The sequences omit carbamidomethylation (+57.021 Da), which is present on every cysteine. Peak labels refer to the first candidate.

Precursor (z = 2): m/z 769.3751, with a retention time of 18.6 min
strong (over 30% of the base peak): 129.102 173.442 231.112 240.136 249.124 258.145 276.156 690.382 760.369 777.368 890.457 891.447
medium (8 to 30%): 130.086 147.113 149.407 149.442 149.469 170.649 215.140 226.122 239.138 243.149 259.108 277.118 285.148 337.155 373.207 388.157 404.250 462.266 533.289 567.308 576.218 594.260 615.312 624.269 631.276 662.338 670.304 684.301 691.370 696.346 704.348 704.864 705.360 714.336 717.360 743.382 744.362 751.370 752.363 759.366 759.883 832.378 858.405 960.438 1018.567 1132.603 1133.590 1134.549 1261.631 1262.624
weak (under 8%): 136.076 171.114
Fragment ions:
y1 +K: 147.113
y2 +E: 276.156
y3 +K: 404.250
y4 +E: 533.289
y5 +E: 662.338
y6 +D: 777.368
y7 +L: 890.457
y9 +NK: 1132.603
y10 +E: 1261.631
y11(2+) +F: 704.864
b2 +EF: 277.118
y1-H2O: 129.102
y1-NH3: 130.086
y2-H2O: 258.145
y6-H2O: 759.366
y11-NH3(2+): 696.346
b2-H2O: 259.108
b3-H2O: 388.157
b5-NH3: 631.276
b6-H2O: 743.382
b6-NH3: 744.362
b7-H2O: 858.405
a2: 249.124
precursor-H2O(2+): 760.369
y11(2+) iso1: 705.360
y10 iso1: 1262.624
Candidate: EFENKLDEEKEK
Confidence: very high, 99%
PTMs: none
Elemental formula: C66H104N16O26
Mass error: +3.2 ppm
Intensity explained: 48%
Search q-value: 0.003
Taxon: Fusobacterium nucleatum
Observed mass: 1536.736 Da
Stretches of unproven order: N4-K5

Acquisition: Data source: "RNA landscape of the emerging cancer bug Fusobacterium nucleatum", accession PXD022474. Taxon: Fusobacterium nucleatum subsp. nucleatum ATCC 23726. Recorded for this sample: strain: ATCC 23726. Digestion protease: trypsin. How were the spectra acquired? On Orbitrap Fusion, using HCD.